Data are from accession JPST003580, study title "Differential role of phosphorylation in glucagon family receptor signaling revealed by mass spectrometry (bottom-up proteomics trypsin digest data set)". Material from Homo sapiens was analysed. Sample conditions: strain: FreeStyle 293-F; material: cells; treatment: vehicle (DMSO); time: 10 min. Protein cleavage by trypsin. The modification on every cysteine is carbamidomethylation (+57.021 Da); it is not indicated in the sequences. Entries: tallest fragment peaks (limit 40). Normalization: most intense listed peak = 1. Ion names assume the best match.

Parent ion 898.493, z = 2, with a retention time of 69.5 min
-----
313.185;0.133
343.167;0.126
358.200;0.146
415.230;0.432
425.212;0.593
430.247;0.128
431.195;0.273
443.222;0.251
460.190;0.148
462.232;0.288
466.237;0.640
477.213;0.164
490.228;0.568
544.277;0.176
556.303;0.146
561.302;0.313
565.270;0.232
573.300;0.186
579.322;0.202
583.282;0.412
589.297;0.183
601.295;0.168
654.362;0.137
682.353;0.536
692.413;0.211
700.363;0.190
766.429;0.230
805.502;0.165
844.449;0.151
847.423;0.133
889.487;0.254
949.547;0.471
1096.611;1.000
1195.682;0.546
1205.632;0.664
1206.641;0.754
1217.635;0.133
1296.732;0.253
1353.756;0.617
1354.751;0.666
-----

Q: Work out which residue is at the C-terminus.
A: Residue: arginine (R).

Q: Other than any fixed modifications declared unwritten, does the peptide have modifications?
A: No modification to report.

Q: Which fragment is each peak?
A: {"466.237": "y4", "579.322": "y5", "692.413": "y6", "805.502": "y7", "949.547": "y9", "1096.611": "y10", "1195.682": "y11", "1296.732": "y12", "1353.756": "y13", "443.222": "b6", "601.295": "b8", "700.363": "b9", "847.423": "b10", "1217.635": "b14", "425.212": "b6-H2O", "583.282": "b8-H2O", "682.353": "b9-H2O", "415.230": "a6", "573.300": "a8", "889.487": "prec-H2O++", "1354.751": "y13 M+1"}

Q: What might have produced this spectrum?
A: GSGAGIGTVFGSLIIGYAR - very high

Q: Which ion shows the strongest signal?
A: mz=1096.611; ion=y10; description=the last 10 residues (FGSLIIGYAR), charge 1+

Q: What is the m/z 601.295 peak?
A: m/z 601.295 is due to b8, that is, the first 8 residues (GSGAGIGT), charge 1+.

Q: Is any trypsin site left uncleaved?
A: None were missed.

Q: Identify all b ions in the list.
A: b6, b8, b9, b10 and b14.